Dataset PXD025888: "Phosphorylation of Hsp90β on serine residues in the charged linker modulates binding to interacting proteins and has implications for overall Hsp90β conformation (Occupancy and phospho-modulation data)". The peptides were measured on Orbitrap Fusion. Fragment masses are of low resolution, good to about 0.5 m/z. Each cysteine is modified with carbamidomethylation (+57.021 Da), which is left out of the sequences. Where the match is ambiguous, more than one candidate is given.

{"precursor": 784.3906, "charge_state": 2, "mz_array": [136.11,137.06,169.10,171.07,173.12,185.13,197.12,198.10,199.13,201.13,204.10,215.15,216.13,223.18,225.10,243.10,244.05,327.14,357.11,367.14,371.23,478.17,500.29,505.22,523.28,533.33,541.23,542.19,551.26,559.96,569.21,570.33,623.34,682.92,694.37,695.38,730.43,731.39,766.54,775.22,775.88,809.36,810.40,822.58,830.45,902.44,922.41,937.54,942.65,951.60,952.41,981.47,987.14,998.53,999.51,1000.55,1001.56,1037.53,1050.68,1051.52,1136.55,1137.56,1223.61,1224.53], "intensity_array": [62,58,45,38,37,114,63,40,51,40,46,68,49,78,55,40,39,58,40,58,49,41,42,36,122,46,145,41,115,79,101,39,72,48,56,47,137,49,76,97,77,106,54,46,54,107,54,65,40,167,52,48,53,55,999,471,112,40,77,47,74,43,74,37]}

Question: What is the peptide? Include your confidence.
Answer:
1. ESQSHPGDFVLSVR(+10) - 99%

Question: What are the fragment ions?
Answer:
- 185.13: y1
- 199.13: b2-H2O
- 327.14: b3-H2O
- 371.23: y3
- 500.29: y9++
- 541.23: a5
- 551.26: b5-H2O
- 569.21: b5
- 570.33: b5 iso1
- 730.43: y6
- 731.39: y6 iso1
- 775.22: p-H2O++
- 902.44: y8
- 981.47: y9-H2O
- 999.51: y9
- 1000.55: y9 iso1
- 1136.55: y10
- 1137.56: y10 iso1
- 1223.61: y11
- 1224.53: y11 iso1

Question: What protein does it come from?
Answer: Tyrosine-protein phosphatase non-receptor type 11 (PTPN11, Q06124), residues 139 to 152.

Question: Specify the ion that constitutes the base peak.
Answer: That peak, m/z 999.51, is y9: the last 9 residues (PGDFVLSVR), charge 1+.

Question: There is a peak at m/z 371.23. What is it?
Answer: The peak at m/z 371.23 is the ion y3, which here means the last 3 residues (SVR), charge 1+.

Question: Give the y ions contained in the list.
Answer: y1, y3, y6, y8, y9, y10 and y11.